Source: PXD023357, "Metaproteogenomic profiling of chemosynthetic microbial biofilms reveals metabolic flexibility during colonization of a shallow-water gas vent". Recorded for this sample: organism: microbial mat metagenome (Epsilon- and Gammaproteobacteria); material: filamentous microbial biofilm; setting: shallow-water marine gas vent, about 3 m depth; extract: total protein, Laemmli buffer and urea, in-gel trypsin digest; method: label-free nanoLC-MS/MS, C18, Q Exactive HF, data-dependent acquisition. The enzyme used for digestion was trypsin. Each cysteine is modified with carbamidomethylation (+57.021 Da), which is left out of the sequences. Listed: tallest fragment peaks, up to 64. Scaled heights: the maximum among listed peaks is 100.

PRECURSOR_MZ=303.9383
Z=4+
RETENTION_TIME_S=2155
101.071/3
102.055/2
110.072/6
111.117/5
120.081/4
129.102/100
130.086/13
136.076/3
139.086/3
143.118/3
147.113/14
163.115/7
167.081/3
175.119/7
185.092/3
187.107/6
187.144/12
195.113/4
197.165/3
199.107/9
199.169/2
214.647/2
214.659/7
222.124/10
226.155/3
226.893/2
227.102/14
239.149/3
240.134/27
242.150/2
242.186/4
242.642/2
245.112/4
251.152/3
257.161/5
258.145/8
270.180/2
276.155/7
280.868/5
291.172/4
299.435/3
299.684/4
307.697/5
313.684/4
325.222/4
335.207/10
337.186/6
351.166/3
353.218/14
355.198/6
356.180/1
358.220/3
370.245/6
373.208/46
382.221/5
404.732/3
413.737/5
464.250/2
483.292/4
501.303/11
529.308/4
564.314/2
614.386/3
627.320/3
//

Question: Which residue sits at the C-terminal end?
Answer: Lysine [K].

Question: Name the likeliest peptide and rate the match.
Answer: QKLQTLKPEK (0.99)

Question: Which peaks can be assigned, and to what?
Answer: {"a1+": 101.071, "imm E": 102.055, "b2-H2O++": 120.081, "y1-H2O+": 129.102, "y1-NH3+": 130.086, "y1+": 147.113, "y3++": 187.107, "PE-CO internal": 199.107, "KP internal": 226.155, "PE internal": 227.102, "y6+++": 239.149, "b2-NH3+": 240.134, "y4-H2O++": 242.150, "KL internal": 242.186, "y4-NH3++": 242.642, "y4++": 251.152, "b2+": 257.161, "y2-H2O+": 258.145, "y2+": 276.155, "b5-H2O++": 291.172, "precursor-H2O++++": 299.435, "precursor-NH3++++": 299.684, "y5++": 307.697, "b3-NH3+": 353.218, "y3-H2O+": 355.198, "y3-NH3+": 356.180, "y6++": 358.220, "b3+": 370.245, "y3+": 373.208, "y7-NH3++": 413.737, "y4-H2O+": 483.292, "y4+": 501.303, "y5+": 614.386}